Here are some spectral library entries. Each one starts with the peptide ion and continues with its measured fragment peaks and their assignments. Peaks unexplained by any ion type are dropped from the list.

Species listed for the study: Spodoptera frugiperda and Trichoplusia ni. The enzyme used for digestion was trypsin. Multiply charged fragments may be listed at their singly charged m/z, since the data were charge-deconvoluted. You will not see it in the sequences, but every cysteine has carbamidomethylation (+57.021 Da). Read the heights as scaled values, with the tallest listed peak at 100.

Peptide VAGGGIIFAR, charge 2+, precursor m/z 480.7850
112.087 2 R-NH3 immonium
120.081 20 F immonium
129.066 3 internal-AG
143.118 61 a2
157.109 1 y1-H2O
158.092 4 y1-NH3
171.113 33 b2
172.072 2 internal-GGG
175.119 23 y1
186.087 1 internal-AGG
191.118 1 internal-FA-CO
199.180 8 internal-II-CO
200.139 1 a3
219.112 3 internal-FA
227.175 3 internal-II
228.134 7 b3
229.131 5 y2-NH3
233.165 2 internal-IF-CO
243.109 5 internal-AGGG
246.156 4 y2
257.161 10 a4
261.159 3 internal-IF
285.156 11 b4
376.198 8 y3-NH3
393.224 13 y3
489.283 3 y4-NH3
506.308 28 y4
619.398 4 y5
676.413 9 y6
733.434 14 y7
773.432 4 y8-NH3
790.456 100 y8
861.493 50 y9
Certainty: confident

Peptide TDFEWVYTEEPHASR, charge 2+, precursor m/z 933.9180
110.072 4 H immonium
120.081 48 F immonium
136.076 12 Y immonium
159.092 18 W immonium
175.119 10 y1
189.087 4 a2
199.072 2 b2-H2O
217.082 22 b2
235.118 4 internal-PH
249.123 5 internal-FE-CO
258.163 7 internal-WV-CO
262.152 7 y2
263.103 5 internal-DF
277.117 28 internal-FE
286.155 3 internal-WV
288.135 3 internal-EW-CO
316.127 7 internal-EW
333.188 6 y3
346.140 5 b3-H2O
364.150 20 b3
392.146 8 internal-DFE
415.199 2 internal-EWV
463.199 12 internal-FEW
465.199 5 a4
470.248 3 y4
475.180 6 b4-H2O
493.193 23 b4
567.300 57 y5
578.221 3 internal-DFEW
651.276 7 a5
661.264 5 b5-H2O
678.337 2 y6-H2O
679.267 12 b5
696.342 20 y6
760.330 2 b6-H2O
778.337 5 b6
807.370 2 y7-H2O
825.384 16 y7
909.410 3 y8-NH3
926.433 39 y8
1071.479 10 y9-H2O
1089.496 100 y9
1188.566 51 y10
1357.627 1 y11-NH3
1374.645 26 y11
1503.677 5 y12
Certainty: confident

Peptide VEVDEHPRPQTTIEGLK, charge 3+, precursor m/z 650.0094
110.072 31 H immonium
129.102 43 y1-H2O
130.086 34 y1-NH3
147.113 59 y1
187.144 3 internal-TI-CO
201.123 94 a2
211.108 3 b2-H2O
215.103 4 internal-VD
215.139 6 internal-TI
226.119 3 internal-PQ
229.118 78 b2
243.134 15 internal-IE
245.076 5 internal-DE
260.197 10 y2
267.108 12 internal-EH
317.219 33 y3
382.135 6 internal-DEH
428.254 5 y4-H2O
446.261 11 y4
481.203 7 internal-VDEH
681.321 10 a6
709.317 3 b6
851.943 4 y15-NH3++
986.561 5 y9
1239.707 100 y11
1376.764 42 y12
1389.679 4 b12
1487.793 7 y13-H2O
1505.807 42 y13
1620.834 57 y14
1688.815 6 b15
1719.902 80 y15
1830.928 12 y16-H2O
1848.947 29 y16
Certainty: confident

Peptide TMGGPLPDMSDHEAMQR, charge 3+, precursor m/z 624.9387
110.072 4 H immonium
158.092 3 y1-NH3
175.119 10 y1
205.101 56 a2
212.103 45 internal-GGP
233.095 11 b2
329.128 3 b4-H2O
343.143 4 internal-MGGP
344.129 2 internal-PDM
434.219 4 y3
505.255 15 y4
546.185 4 internal-PDMSD
634.297 10 y5
683.246 2 internal-PDMSDH
771.355 38 y6
886.381 9 y7
955.402 2 y8-H2O
973.411 16 y8
1086.438 4 y9-H2O
1104.455 31 y9
1219.483 17 y10
1298.521 8 y11-H2O
1299.505 4 y11-NH3
1316.535 100 y11
1429.620 4 y12
Certainty: confident